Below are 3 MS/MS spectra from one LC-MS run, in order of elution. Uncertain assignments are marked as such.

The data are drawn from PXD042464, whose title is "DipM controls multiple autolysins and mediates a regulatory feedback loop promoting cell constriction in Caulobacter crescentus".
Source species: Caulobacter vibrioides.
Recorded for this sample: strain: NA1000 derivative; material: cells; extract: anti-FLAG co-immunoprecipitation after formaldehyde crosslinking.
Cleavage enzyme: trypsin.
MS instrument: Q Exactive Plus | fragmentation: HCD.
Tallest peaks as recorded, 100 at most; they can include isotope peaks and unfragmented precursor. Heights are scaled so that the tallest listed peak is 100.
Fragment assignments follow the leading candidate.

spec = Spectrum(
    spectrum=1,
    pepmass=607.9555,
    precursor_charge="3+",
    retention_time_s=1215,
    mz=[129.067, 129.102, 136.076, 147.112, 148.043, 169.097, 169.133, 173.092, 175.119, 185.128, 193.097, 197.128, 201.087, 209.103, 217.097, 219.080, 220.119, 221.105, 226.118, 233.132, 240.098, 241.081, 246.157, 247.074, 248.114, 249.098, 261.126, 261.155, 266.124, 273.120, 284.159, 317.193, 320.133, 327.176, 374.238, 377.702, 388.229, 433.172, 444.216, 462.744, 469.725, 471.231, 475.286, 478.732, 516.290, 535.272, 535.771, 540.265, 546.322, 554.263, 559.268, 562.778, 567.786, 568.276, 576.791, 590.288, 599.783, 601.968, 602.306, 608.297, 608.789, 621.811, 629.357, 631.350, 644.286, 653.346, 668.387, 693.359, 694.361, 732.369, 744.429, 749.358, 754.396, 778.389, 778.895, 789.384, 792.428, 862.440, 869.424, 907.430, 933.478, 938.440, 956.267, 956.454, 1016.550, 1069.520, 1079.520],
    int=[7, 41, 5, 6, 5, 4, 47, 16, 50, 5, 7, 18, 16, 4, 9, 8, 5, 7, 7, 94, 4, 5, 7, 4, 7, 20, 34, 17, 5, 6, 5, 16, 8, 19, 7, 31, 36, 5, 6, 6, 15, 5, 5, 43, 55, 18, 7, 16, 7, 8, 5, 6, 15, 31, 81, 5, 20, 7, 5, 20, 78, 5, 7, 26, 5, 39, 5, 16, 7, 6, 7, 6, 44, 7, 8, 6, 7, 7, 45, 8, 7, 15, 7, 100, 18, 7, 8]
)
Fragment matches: -
Matches: unknown

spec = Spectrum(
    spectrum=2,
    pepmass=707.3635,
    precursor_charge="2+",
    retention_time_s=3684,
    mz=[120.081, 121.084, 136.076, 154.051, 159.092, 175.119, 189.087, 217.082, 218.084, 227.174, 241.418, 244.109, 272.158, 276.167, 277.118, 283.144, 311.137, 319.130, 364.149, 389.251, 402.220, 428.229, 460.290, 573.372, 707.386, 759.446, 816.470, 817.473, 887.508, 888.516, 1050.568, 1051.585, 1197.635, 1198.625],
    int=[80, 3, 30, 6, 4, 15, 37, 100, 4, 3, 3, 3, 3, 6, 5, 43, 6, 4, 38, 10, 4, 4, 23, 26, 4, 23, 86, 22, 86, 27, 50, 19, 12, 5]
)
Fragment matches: -
Matches: unknown

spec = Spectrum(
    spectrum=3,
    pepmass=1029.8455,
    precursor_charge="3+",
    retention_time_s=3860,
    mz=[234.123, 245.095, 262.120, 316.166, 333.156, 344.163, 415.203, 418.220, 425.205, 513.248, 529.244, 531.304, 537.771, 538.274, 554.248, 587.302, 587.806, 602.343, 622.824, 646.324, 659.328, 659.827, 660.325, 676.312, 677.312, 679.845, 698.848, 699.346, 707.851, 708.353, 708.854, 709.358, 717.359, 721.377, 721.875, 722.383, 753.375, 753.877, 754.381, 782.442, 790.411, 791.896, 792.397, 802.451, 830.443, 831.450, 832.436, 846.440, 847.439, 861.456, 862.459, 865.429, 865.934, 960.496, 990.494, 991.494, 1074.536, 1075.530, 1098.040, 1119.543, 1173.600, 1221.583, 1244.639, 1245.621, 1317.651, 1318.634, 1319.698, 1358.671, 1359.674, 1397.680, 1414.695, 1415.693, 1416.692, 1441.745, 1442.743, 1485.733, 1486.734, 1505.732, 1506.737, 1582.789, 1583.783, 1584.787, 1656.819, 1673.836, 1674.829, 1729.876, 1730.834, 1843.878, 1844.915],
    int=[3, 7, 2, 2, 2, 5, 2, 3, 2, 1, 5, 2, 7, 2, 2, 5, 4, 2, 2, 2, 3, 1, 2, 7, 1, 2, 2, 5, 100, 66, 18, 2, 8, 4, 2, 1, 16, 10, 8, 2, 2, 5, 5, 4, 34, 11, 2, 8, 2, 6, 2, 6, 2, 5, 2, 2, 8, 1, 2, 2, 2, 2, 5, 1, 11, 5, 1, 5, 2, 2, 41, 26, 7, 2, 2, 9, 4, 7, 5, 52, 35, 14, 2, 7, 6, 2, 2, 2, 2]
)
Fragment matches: -
Matches: none found